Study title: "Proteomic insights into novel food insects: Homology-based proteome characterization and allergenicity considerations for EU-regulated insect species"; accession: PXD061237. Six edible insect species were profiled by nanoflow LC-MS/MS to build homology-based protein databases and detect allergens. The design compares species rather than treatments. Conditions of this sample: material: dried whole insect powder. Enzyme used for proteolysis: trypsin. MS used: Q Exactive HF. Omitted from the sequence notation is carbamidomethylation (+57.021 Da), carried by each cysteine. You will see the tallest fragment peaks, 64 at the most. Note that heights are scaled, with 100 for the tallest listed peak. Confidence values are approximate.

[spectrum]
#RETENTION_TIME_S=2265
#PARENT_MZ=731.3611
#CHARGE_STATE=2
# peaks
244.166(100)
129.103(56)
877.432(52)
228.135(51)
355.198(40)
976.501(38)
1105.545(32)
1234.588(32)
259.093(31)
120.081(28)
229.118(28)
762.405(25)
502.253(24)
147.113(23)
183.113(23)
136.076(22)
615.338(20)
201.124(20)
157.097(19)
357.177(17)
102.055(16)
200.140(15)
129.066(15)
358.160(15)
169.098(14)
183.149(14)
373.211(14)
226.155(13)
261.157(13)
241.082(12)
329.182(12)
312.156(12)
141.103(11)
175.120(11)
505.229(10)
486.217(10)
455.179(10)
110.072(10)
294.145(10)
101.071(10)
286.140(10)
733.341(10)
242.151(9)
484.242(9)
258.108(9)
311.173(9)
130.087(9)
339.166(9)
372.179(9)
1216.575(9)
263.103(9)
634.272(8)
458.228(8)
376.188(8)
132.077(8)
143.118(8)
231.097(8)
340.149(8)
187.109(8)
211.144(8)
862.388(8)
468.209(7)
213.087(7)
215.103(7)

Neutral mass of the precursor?
Mass (neutral) 1460.708 Da, computed as (m/z − 1.00728) × 2.

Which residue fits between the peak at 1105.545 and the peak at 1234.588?
A gap of 129.043 fits glutamate (E), residue mass 129.043.

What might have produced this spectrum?
AGVEEVDFLEEPK
Conf.: very high
Lower-ranked matches: none

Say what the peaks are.
244.17 (y2); 129.10 (y1-H2O); 877.43 (y7); 228.14 (b3); 355.20 (y3-H2O); 976.50 (y8); 1105.55 (y9); 1234.59 (y10); 259.09 (EE internal); 120.08 (immonium F); 229.12 (VE internal); 762.41 (y6); 502.25 (y4); 147.11 (y1); 615.34 (y5); 201.12 (VE-CO internal); 157.10 (GV internal); 357.18 (b4); 102.06 (immonium E); 200.14 (a3); 129.07 (b2); 358.16 (VEE internal); 373.21 (y3); 226.16 (y2-H2O); 241.08 (EE-H2O internal); 329.18 (a4); 505.23 (DFLE internal); 486.22 (b5); 101.07 (a2); 286.14 (GVE internal); 484.24 (y4-H2O); 130.09 (y1-NH3); 339.17 (b4-H2O); 372.18 (LEE internal); 1216.58 (y10-H2O); 263.10 (DF internal); 458.23 (a5); 376.19 (DFL internal); 231.10 (EE-CO internal); 340.15 (VEE-H2O internal); 187.11 (VD-CO internal); 468.21 (b5-H2O); 215.10 (VD internal)

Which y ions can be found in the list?
y1, y2, y3, y4, y5, y6, y7, y8, y9 and y10.